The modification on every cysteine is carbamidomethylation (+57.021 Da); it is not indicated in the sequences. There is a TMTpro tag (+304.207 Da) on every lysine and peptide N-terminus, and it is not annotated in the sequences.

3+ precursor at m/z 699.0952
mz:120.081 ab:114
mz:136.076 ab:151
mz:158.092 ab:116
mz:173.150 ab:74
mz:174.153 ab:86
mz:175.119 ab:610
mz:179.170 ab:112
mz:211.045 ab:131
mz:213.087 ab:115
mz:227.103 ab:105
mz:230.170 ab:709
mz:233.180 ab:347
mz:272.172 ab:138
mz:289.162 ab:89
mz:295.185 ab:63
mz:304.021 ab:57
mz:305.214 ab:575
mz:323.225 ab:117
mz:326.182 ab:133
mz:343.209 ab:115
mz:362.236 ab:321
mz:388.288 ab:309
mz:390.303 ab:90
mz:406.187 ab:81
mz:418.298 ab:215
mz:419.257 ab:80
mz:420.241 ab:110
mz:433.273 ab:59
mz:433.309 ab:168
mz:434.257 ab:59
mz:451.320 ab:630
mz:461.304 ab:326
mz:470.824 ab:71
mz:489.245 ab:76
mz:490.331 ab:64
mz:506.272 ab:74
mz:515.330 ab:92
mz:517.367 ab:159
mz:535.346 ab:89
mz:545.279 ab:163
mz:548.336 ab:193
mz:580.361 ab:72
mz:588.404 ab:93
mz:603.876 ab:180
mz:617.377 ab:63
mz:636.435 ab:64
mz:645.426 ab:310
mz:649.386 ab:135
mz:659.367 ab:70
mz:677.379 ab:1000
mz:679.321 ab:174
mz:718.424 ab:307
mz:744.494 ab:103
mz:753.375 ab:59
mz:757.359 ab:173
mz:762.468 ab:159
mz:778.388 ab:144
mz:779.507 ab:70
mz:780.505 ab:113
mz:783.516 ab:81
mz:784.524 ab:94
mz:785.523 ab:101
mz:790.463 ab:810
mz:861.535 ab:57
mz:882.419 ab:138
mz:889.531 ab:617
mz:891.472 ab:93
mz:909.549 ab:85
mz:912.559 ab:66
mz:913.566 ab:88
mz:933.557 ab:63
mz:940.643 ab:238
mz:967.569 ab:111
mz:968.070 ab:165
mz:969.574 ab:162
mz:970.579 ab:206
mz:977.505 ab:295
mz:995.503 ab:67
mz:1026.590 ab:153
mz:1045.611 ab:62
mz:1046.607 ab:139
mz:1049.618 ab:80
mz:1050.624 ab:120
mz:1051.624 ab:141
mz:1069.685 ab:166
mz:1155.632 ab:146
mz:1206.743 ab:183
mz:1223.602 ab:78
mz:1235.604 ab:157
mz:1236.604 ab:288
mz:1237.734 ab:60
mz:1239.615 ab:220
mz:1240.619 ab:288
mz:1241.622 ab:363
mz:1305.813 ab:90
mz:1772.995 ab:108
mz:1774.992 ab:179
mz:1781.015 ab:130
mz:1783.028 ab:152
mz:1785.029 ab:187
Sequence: GVSEIVHEGKK, 99%
Modified residues: only the fixed ones; Theoretical neutral mass: 2094.2619 Da; Precursor error: +0.9 ppm; Matched intensity: 36%; Cleavages seen: 9 of 10; Protein's organism: Rattus norvegicus; Order taken from the database: G9-K10
Labelled peaks:
451.320: y1
940.643: y3
470.824: y3++
1069.685: y4
535.346: y4++
1206.743: y5
603.876: y5++
1305.813: y6
362.236: b1
461.304: b2
548.336: b3
677.379: b4
790.463: b5
889.531: b6
1026.590: b7
1155.632: b8
659.367: b4-H2O
433.309: a2
649.386: a4
762.468: a5
861.535: a6
305.214: whole tag

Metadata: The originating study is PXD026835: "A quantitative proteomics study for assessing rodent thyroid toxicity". The analysed material came from Rattus norvegicus. Enzyme: trypsin. How were the spectra acquired? On Q Exactive HF, using HCD.